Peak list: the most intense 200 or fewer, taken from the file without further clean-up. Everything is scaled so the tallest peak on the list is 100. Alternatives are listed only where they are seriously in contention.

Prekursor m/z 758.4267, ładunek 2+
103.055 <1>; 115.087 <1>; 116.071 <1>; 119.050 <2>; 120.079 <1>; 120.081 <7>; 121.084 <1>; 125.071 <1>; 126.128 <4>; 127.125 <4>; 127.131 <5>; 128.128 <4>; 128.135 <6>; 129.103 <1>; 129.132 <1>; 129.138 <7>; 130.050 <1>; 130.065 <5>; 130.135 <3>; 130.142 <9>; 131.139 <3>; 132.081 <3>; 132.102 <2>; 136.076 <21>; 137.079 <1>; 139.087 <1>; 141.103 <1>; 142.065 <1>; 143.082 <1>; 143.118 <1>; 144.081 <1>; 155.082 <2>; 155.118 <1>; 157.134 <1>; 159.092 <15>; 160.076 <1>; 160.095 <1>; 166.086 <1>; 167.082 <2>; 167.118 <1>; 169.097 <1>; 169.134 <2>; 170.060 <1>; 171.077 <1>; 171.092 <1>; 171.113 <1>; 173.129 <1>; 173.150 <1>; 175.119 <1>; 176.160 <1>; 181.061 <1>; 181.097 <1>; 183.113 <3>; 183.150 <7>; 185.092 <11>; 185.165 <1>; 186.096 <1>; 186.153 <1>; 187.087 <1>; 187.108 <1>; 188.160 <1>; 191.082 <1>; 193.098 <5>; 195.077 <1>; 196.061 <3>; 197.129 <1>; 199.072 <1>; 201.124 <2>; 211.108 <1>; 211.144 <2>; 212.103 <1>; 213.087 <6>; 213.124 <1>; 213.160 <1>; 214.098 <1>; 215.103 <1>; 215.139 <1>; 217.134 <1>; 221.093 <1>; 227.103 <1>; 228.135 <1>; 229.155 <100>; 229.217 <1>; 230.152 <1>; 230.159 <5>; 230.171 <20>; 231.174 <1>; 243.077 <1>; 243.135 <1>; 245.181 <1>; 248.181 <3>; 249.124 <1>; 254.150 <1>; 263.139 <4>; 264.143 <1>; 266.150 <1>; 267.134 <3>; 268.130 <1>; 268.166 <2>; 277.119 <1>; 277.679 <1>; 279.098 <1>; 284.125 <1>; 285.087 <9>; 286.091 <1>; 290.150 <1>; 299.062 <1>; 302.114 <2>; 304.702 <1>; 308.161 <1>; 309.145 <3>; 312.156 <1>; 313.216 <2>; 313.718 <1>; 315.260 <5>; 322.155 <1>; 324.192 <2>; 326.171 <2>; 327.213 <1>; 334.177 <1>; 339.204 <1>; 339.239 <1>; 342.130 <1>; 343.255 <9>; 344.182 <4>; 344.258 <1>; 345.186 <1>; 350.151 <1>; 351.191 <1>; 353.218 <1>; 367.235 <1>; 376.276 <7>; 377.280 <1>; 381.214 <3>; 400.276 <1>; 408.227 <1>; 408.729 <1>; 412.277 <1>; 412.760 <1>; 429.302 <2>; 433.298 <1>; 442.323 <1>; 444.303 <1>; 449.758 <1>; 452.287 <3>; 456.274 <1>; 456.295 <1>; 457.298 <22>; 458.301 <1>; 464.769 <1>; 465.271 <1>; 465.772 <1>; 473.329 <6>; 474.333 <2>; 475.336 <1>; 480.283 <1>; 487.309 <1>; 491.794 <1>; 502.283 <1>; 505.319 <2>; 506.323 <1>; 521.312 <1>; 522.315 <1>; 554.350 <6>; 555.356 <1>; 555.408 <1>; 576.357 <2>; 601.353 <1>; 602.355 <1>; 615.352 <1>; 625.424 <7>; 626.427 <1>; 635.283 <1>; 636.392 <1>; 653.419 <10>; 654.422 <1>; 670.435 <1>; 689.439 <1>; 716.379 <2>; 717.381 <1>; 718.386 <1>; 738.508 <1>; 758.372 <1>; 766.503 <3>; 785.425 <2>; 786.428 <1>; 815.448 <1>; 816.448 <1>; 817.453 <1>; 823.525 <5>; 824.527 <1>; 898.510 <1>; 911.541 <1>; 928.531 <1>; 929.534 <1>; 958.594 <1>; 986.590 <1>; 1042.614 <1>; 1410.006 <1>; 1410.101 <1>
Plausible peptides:
- (tmt)-LNPVIGYWDPL (prob. 0.70)
- (tmt)-LNPVLGYWDPL (prob. 0.25)
Measured neutral mass: 1514.839 Da
What each peak is (first sequence): 126.128 is tag reporter; 127.125 is tag reporter; 127.131 is tag reporter; 128.128 is tag reporter; 128.135 is tag reporter; 129.132 is tag reporter; 129.138 is tag reporter; 130.135 is tag reporter; 130.142 is tag reporter; 131.139 is tag reporter; 132.102 is y1; 136.076 is imm(Y); 137.079 is imm(Y) iso1; 143.118 is IG-28 internal; 159.092 is imm(W); 160.095 is imm(W) iso1; 169.134 is PV-28 internal; 171.113 is IG internal; 185.092 is DP-28 internal; 185.165 is VI-28 internal; 186.096 is DP-28 internal iso1; 193.098 is GY-28 internal; 197.129 is PV internal; 211.144 is y2-18; 212.103 is NP internal; 213.087 is DP internal; 213.160 is VI internal; 221.093 is GY internal; 229.155 is y2; 230.159 is y2 iso1; 230.171 is intact tag; 231.174 is intact tag iso1; 302.114 is WD internal; 315.260 is a1; 322.155 is YW-28 internal; 326.171 is y3-18; 334.177 is IGY internal; 343.255 is b1; 344.182 is y3; 344.258 is b1 iso1; 345.186 is y3 iso1; 350.151 is YW internal; 367.235 is PVIG internal; 429.302 is a2; 457.298 is b2; 458.301 is b2 iso1; 554.350 is b3; 555.356 is b3 iso1; 625.424 is a4; 626.427 is a4 iso1; 636.392 is b4-17; 653.419 is b4; 654.422 is b4 iso1; 716.379 is PVIGYW internal; 717.381 is PVIGYW internal iso1; 718.386 is PVIGYW internal iso2; 738.508 is a5; 766.503 is b5; 823.525 is b6; 824.527 is b6 iso1; 958.594 is a7; 986.590 is b7

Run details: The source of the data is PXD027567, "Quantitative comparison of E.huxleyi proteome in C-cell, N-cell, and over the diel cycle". The sample originates from Emiliania huxleyi. Proteins were proteolysed with trypsin. Instrument: Q Exactive HF; fragmentation: HCD.